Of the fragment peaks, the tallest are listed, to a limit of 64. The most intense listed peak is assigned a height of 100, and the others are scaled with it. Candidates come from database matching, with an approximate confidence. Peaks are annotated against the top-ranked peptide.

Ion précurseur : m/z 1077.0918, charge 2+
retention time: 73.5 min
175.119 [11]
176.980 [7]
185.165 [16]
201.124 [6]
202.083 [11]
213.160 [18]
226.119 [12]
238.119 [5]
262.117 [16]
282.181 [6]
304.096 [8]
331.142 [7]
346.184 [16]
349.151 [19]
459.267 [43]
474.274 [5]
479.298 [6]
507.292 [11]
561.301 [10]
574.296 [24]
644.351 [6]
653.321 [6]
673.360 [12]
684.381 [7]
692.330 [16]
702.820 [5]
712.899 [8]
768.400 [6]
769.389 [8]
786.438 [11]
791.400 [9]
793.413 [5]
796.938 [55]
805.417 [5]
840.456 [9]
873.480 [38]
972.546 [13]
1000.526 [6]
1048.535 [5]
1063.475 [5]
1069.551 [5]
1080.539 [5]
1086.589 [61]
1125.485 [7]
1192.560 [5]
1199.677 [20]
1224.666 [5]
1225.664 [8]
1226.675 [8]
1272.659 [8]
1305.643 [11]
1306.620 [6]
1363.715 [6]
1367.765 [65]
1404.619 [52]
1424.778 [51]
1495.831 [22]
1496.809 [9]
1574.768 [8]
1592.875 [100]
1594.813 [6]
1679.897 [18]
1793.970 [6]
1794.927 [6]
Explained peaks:
- y(1)+ +R, 175.119
- y(3)+ +GN, 346.184
- y(4)+ +L, 459.267
- y(5)+ +D, 574.296
- y(6)+ +V, 673.360
- y(7)+ +L, 786.438
- y(8)+ +S, 873.480
- y(9)+ +V, 972.546
- y(10)+ +N, 1086.589
- y(11)+ +I, 1199.677
- y(13)+ +PA, 1367.765
- y(13)++, 684.381
- y(14)+ +G, 1424.778
- y(14)++, 712.899
- y(15)+ +A, 1495.831
- y(16)+ +P, 1592.875
- y(16)++, 796.938
- y(17)+ +S, 1679.897
- y(17)++, 840.456
- y(18)+ +N, 1793.970
- b(2)+ +LV, 213.160
- b(4)+ +FN, 474.274
- b(5)+ +S, 561.301
- y(10)-NH3+, 1069.551
- b(8)-H2O+, 768.400
- b(8)-NH3+, 769.389
- a(2)+, 185.165
- internal SL, 201.124
- internal NS, 202.083
- internal PAG, 226.119
- internal FN, 262.117
- internal PAI, 282.181
- internal FNS-H2O, 331.142
- internal FNS, 349.151
- internal PAGPAI, 507.292
Best candidate: LVFNSPAGPAINVSLVDLGNR (very high)
PTMs: none
Elemental formula: C96H157N27O29
Calculated monoisotopic mass: 2152.1641 Da
Mass error: +2.3 ppm
Matched intensity: 75%
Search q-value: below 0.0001

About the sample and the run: The origin of the sample is Maribacter sp. MAR_2009_72. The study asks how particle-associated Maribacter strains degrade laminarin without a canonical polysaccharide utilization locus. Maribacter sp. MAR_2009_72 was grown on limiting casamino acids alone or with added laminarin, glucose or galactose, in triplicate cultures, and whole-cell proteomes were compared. For digestion, trypsin was used. Spectra from Q Exactive HF, fragmentation method HCD.